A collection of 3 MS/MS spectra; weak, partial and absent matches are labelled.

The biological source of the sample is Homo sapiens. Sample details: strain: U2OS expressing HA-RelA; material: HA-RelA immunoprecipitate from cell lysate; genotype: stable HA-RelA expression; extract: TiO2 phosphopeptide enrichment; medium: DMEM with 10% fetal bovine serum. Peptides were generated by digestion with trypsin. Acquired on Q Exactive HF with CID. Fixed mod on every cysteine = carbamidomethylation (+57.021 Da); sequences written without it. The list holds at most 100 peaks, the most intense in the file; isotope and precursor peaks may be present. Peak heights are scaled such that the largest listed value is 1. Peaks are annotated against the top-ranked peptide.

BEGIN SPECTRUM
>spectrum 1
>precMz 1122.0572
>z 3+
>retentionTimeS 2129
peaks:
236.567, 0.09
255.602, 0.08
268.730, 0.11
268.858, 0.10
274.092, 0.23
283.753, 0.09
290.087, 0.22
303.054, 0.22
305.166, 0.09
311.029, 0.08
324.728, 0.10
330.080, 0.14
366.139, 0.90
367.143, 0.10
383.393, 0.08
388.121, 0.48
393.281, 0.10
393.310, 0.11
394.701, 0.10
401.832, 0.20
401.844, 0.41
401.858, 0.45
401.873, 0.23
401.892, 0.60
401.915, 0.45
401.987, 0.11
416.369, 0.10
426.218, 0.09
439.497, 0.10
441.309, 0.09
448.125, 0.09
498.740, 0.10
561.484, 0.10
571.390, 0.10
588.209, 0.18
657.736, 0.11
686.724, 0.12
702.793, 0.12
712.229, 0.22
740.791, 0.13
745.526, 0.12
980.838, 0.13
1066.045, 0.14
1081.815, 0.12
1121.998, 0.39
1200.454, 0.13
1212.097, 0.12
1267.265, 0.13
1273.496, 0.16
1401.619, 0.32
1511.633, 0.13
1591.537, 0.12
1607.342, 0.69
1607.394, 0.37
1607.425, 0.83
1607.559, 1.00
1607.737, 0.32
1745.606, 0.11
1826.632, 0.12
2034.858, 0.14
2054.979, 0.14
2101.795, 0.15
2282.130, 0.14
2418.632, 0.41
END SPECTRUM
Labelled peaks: -
Peptide matches: unidentified

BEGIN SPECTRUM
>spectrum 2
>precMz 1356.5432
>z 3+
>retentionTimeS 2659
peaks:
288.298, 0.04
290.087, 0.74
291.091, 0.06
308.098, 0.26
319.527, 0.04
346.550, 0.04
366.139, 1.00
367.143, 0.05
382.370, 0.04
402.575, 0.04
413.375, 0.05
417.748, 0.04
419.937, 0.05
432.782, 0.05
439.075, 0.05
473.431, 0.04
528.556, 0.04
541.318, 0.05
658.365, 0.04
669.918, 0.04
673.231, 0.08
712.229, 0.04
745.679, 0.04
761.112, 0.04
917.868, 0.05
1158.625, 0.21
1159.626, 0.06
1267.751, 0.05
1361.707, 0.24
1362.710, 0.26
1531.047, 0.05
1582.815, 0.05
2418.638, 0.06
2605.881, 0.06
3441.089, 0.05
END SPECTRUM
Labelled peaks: -
Peptide matches: not identified

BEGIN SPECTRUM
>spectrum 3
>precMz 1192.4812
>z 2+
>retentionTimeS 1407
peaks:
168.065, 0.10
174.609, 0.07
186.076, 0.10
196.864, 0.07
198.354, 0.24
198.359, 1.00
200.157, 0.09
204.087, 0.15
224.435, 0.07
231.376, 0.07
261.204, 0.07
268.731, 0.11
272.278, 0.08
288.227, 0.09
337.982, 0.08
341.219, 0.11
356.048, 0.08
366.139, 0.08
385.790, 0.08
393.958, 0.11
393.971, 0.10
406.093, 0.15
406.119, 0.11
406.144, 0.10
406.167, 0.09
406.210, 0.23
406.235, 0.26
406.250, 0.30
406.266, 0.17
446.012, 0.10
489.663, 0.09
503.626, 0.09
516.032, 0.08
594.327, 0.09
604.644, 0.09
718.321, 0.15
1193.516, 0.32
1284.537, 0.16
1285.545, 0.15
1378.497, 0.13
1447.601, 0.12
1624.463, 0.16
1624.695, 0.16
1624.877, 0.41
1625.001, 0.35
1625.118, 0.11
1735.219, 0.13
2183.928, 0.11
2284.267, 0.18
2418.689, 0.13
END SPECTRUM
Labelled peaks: -
Peptide matches: not identified